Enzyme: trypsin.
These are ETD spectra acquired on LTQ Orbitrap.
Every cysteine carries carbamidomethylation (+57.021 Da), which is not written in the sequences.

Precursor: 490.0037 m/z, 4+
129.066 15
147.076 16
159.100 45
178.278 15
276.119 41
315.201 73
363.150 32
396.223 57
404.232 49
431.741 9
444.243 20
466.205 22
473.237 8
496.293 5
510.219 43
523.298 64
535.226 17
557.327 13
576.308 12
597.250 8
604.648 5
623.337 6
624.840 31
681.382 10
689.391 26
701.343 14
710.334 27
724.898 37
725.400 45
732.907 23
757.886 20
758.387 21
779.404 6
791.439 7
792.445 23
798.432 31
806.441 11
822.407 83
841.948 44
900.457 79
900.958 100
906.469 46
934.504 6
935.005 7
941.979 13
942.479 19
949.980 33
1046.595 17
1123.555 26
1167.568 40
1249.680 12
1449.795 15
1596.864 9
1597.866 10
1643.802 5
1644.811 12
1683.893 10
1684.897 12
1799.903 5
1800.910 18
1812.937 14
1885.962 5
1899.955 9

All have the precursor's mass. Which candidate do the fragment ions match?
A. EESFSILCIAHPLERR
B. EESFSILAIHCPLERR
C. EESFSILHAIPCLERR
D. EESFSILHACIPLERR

Choose A, EESFSILCIAHPLERR.

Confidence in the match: 0.99
Fragment matches: 159.100 z1, 315.201 z2, 444.243 z3, 557.327 z4, 791.439 z6, 396.223 z6²⁺, 431.741 z7²⁺, 624.840 z10²⁺, 681.382 z11²⁺, 724.898 z12²⁺, 798.432 z13²⁺, 841.948 z14²⁺, 906.469 z15²⁺, 604.648 z15³⁺, 147.076 c1, 276.119 c2, 363.150 c3, 510.219 c4, 597.250 c5, 710.334 c6, 1167.568 c10, 701.343 c12²⁺, 757.886 c13²⁺, 1643.802 c14, 822.407 c14²⁺, 1799.903 c15, 900.457 c15²⁺, 792.445 z6+H, 1249.680 z10+H, 1449.795 z12+H, 1596.864 z13+H, 1683.893 z14+H, 1812.937 z15+H, 725.400 z12²⁺ 13C, 758.387 c13²⁺ 13C, 900.958 c15²⁺ 13C, 1597.866 z13+H 13C, 1684.897 z14+H 13C